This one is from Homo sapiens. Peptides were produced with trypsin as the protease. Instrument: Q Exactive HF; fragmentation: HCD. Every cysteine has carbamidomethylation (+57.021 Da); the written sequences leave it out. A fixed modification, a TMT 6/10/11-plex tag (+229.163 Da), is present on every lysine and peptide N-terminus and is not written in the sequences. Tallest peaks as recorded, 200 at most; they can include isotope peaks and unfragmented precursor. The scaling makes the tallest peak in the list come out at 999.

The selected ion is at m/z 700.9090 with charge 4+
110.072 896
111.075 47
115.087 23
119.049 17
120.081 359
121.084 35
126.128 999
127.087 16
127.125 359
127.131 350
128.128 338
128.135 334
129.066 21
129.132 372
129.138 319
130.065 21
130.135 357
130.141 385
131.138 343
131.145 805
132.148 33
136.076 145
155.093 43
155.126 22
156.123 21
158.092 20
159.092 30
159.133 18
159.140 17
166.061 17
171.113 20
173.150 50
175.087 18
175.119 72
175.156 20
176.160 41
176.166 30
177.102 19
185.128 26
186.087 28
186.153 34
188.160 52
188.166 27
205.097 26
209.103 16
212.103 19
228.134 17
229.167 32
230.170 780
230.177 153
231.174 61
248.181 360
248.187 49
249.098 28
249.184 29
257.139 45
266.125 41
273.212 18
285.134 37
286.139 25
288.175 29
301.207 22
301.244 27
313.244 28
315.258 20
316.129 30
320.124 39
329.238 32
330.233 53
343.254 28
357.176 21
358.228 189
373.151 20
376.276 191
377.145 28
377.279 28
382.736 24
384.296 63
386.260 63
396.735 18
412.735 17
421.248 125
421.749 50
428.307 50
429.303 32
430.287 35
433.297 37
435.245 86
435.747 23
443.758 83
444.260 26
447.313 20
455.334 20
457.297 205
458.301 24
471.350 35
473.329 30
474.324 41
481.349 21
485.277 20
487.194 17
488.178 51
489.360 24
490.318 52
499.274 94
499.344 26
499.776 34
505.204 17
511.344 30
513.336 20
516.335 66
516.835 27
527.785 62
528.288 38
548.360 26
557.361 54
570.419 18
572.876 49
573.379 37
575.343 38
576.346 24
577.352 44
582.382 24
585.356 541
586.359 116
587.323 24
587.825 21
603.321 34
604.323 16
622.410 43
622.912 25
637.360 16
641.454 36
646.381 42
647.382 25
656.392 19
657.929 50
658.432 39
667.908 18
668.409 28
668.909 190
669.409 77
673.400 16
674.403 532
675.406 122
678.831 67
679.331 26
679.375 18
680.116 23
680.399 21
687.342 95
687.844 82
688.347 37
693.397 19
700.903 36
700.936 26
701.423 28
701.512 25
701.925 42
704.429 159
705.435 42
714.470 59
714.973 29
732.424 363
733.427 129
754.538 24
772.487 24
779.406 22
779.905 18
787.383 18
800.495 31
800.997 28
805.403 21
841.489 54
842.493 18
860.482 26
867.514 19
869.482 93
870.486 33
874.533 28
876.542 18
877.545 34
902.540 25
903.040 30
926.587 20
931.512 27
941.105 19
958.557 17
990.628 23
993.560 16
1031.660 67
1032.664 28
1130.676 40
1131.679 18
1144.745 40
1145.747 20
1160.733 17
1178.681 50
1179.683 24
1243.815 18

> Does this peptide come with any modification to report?
No modification to report.

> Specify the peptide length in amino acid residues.
Peptide length = 19 residues.

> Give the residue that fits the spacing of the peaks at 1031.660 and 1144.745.
That is a gap of 113.085, so it matches leucine or isoleucine (L/I) (residue mass 113.084).

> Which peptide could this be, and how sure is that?
QVQFHQGFGDLAVLKPSNK (confident)

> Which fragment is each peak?
110.07 imm H
111.08 imm H 13C
120.08 imm F
121.08 imm F 13C
126.13 tag reporter
127.13 tag reporter
127.13 tag reporter
128.13 tag reporter
128.14 tag reporter
129.13 tag reporter
129.14 tag reporter
130.14 tag reporter
130.14 tag reporter
131.14 tag reporter
131.15 tag reporter
132.15 tag reporter 13C
158.09 internal-QG-CO
171.11 internal-AV
177.10 internal-GF-CO
185.13 internal-LA
186.09 internal-QG
205.10 internal-GF
228.13 internal-VQ
230.17 cleaved tag
231.17 cleaved tag 13C
257.14 internal-FH-CO
266.13 internal-HQ
285.13 internal-FH
286.14 internal-GDL
320.12 internal-FGD
330.23 a1
357.18 internal-GDLA
358.23 b1
376.28 y1
377.15 internal-GFGD
377.28 y1 13C
429.30 a2
435.25 b5 2+
435.75 b5 2+ 13C
457.30 b2
458.30 b2 13C
471.35 internal-LK
490.32 y2
499.27 b6 2+
499.78 b6 2+ 13C
516.34 y5 2+
516.84 y5 2+ 13C
527.79 b7 2+
528.29 b7 2+ 13C
557.36 a3
570.42 internal-VLK
572.88 y6 2+
573.38 y6 2+ 13C
577.35 y3
585.36 b3
586.36 b3 13C
622.41 y7 2+
622.91 y7 2+ 13C
641.45 internal-AVLK
656.39 y4-H2O
657.93 y8 2+
658.43 y8 2+ 13C
674.40 y4
675.41 y4 13C
678.83 b10-NH3 2+
679.33 b10-NH3 2+ 13C
687.34 b10 2+
687.84 b10 2+ 13C
688.35 b10 2+ 13C2
700.90 prec 4+
704.43 a4
705.44 a4 13C
714.47 y9 2+
714.97 y9 2+ 13C
732.42 b4
733.43 b4 13C
779.41 b12 2+
779.91 b12 2+ 13C
800.50 y11 2+
801.00 y11 2+ 13C
841.49 a5
842.49 a5 13C
869.48 b5
870.49 b5 13C
902.54 y13 2+
903.04 y13 2+ 13C
1031.66 y5
1032.66 y5 13C
1144.75 y6
1145.75 y6 13C
1243.82 y7

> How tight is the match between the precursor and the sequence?
The calculated m/z comes out at 700.9074, for an error of +2.3 ppm.

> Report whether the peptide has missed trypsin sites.
Zero missed sites.